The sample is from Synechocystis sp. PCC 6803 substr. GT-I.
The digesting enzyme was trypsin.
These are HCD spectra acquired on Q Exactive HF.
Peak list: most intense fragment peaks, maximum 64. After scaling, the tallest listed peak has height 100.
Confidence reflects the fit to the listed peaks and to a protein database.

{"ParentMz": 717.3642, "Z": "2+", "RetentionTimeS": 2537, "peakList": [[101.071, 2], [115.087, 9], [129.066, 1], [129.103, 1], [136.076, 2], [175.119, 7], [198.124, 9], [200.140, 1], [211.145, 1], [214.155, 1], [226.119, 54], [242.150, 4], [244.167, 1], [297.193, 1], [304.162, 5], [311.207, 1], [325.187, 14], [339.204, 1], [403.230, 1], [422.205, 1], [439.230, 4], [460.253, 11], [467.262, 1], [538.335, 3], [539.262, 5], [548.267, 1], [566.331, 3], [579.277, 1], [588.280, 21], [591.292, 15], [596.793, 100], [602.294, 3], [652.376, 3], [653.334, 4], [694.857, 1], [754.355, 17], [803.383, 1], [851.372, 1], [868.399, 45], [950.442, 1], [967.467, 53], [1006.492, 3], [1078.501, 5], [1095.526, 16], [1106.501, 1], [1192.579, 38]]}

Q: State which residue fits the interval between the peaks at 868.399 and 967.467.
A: That is a gap of 99.068, so it matches valine (V) (residue mass 99.068).

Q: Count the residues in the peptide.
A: Number of residues: 13.

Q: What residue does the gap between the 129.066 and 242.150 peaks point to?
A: The peaks are 113.084 apart, matching leucine or isoleucine (L/I) with residue mass 113.084.

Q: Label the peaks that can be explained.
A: 101.071: a2+, 129.066: b2+, 136.076: imm(Y), 175.119: y1+, 198.124: int. PQ-CO, 211.145: int. LP, 214.155: a3+, 226.119: int. PQ, 242.150: b3+, 304.162: y2+, 311.207: a4+, 325.187: int. PQV, 339.204: b4+, 403.230: y3+, 439.230: int. PQVN, 460.253: y4+, 467.262: b5+, 538.335: a6+, 539.262: y9-H2O++, 548.267: y9++, 566.331: b6+, 588.280: y10-NH3++, 591.292: y5+, 596.793: y10++, 602.294: int. PQVNY, 653.334: y11++, 754.355: y6+, 851.372: y7-NH3+, 868.399: y7+, 950.442: y8-NH3+, 967.467: y8+, 1078.501: y9-NH3+, 1095.526: y9+, 1192.579: y10+

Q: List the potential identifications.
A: AGLPQVNYMGVER
ID confidence: 99%